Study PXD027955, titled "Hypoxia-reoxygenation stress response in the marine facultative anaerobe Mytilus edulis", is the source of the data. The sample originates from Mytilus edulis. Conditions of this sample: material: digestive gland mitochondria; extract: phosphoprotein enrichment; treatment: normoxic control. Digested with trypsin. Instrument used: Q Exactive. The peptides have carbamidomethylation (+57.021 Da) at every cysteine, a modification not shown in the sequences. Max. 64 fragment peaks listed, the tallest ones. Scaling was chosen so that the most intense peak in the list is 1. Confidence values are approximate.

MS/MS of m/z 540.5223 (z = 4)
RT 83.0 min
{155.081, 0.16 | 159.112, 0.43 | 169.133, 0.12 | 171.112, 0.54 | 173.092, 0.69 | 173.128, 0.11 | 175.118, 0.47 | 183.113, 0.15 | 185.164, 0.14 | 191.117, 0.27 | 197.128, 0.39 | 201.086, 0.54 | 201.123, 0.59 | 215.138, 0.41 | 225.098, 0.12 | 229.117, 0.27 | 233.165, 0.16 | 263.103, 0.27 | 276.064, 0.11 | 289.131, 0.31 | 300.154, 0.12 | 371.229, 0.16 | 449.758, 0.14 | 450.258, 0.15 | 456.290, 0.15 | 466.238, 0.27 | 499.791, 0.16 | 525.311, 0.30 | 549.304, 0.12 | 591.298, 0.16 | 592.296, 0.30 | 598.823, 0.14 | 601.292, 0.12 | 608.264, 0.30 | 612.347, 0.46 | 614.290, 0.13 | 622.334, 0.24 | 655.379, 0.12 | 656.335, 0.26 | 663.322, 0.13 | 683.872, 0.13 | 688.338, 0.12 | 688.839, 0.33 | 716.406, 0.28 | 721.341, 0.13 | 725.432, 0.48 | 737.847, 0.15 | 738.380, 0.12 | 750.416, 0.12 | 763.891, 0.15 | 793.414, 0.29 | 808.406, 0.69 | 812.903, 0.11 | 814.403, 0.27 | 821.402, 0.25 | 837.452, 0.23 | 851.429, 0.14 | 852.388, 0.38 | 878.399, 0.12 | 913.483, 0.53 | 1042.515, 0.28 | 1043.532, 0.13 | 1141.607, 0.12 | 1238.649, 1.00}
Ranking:
1) VAEAFDCKPVEGMLSHQLK [very high, 99%]
Chemical formula: C94H151N25O29S2; Monoisotopic mass: 2158.0551 Da; Precursor error: +2.3 ppm; Explained intensity: 29%; Backbone bonds with an ion: 12 of 18; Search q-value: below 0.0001; Source protein: Proliferation-associated protein 2G4,Proliferation-associated protein A,Curved DNA-binding protein,ERBB-3 BINDING PROTEIN 1 (MEDL_14634, A0A8S3QZ18); Taxon: Mytilus edulis; Measured neutral mass: 2158.060 Da; Residues whose order the peaks leave open: V1-A2, A4-F5, G12-M13, H16-K19
Ions assigned: 1238.65 is y11, 171.11 is b2, 913.48 is y8, 725.43 is y6, 612.35 is y5, 525.31 is y4, 1042.52 is y9, 466.24 is internal LSHQ, 821.40 is y14++, 371.23 is y3-NH3, 763.89 is y13++, 683.87 is y12++, 1141.61 is y10, 300.15 is b3, 812.90 is y14-NH3++